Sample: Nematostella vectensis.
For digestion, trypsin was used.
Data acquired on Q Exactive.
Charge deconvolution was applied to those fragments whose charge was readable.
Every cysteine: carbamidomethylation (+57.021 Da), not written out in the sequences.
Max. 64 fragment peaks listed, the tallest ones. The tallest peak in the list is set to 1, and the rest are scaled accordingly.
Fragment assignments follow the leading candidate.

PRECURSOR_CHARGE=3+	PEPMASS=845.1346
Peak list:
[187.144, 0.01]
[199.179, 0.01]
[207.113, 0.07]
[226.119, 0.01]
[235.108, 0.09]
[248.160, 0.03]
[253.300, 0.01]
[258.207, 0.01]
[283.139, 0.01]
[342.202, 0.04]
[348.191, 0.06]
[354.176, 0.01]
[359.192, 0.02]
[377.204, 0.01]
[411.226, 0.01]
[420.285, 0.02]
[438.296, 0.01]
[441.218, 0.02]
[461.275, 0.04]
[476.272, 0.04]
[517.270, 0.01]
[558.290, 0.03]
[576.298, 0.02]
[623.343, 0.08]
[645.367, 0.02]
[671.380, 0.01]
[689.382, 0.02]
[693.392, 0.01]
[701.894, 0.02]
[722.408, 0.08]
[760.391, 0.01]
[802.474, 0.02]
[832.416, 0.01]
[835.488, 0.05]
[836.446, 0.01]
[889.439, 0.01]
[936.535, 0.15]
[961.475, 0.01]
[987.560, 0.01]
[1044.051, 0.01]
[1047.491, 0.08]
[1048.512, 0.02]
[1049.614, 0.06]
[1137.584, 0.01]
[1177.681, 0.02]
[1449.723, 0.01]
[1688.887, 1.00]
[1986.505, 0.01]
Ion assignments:
207.113 → a2
226.119 → internal PQ
235.108 → b2
248.160 → y2
283.139 → internal GPQ
342.202 → internal LLD
348.191 → b3
354.176 → internal PQQ
359.192 → y3-H2O
377.204 → y3
461.275 → b4
476.272 → y4
558.290 → b5-H2O
576.298 → b5
623.343 → y5
671.380 → b6-H2O
689.382 → b6
693.392 → y12-NH3 2+
701.894 → y12 2+
722.408 → y6
802.474 → b7
835.488 → y7
936.535 → y8
987.560 → b9
1049.614 → y9
1177.681 → y10
Interpretation: SFLLDLLNASGPQQLTLVFVETK (almost certain, 99%)
Chemical formula: C117H189N27O35
Monoisotopic mass: 2532.3839 Da
Error: -0.8 ppm
Share of listed intensity explained: 43%
Cleavages seen: 17 of 22
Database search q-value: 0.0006
Observed mass: 2532.382 Da
Residues the ladder does not order: S1-F2, N8-A9, S10-G11, P12-Q13, T22-K23